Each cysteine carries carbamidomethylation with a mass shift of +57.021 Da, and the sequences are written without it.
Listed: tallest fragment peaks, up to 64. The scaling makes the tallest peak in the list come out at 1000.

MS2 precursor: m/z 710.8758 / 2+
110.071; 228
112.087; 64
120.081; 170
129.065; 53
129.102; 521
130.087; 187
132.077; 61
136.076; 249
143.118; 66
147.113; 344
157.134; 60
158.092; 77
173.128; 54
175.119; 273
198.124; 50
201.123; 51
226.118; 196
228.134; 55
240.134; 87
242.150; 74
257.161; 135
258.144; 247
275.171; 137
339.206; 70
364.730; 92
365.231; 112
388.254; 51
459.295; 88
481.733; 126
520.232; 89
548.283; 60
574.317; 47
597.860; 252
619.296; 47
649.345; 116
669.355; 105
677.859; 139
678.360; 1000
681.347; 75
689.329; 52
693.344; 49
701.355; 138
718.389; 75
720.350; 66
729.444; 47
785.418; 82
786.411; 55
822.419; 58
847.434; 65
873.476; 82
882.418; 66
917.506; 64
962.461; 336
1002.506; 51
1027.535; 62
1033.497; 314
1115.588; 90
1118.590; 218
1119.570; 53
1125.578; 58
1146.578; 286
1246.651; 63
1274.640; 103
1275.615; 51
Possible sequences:
  KIKDCTTDALQK [probable, 90%]
Matched intensity: 39%; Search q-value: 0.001; Protein's organism: Homo sapiens; Measured neutral mass: 1419.737 Da; Order not fixed by the main ion series: K1-T7
Identified fragments: y1 at 147.113; y2 at 275.171; y3 at 388.254; y4 at 459.295; y5 at 574.317; b7 at 847.434; b8 at 962.461; b8^2 at 481.733; b9 at 1033.497; b10 at 1146.578; b11 at 1274.640; y1-18 at 129.102; y1-17 at 130.087; y2-18 at 257.161; y2-17 at 258.144; y11-17 at 1275.615; a10 at 1118.590; a11 at 1246.651

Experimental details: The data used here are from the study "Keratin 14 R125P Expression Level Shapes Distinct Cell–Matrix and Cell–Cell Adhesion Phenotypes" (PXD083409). This one is from Homo sapiens. Conditions of this sample: material: integrin adhesion complexes from keratinocytes; time: 72 h culture; extract: DTBP-crosslinked integrin adhesion complex isolation, in-gel trypsin digestion. The protein sample was treated with trypsin for digestion. Measurements were performed with Q Exactive HF as the instrument.